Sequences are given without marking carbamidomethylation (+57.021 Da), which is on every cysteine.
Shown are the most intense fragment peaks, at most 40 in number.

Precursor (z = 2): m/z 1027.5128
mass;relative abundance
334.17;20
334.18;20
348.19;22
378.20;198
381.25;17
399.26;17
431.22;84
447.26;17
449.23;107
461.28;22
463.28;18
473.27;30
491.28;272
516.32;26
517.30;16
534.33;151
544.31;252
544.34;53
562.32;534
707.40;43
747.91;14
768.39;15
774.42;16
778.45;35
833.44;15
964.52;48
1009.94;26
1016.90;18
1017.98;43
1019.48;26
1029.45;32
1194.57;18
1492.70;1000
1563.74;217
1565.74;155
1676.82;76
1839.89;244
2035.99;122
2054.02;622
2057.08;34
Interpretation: TIYLAPGGSDDWAYNLGIK, 99%
Mods: none
Formula: C95H140N22O29
Calculated mass: 2053.0157 Da
Explained intensity: 80%
Bonds covered: 8 of 18
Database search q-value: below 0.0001
Observed mass: 2053.011 Da
Marked peaks:
1492.70,y14
2054.02,precursor
562.32,b5
491.28,b4
544.31,b5-H2O
1839.89,y17
1563.74,y15
378.20,b3
534.33,a5
1676.82,y16
544.34,y5
964.52,y8
707.40,y6
473.27,b4-H2O
348.19,internal YLA
1194.57,y10

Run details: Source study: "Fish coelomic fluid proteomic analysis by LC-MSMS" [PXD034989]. The protease here was trypsin. The instrument used was timsTOF Pro.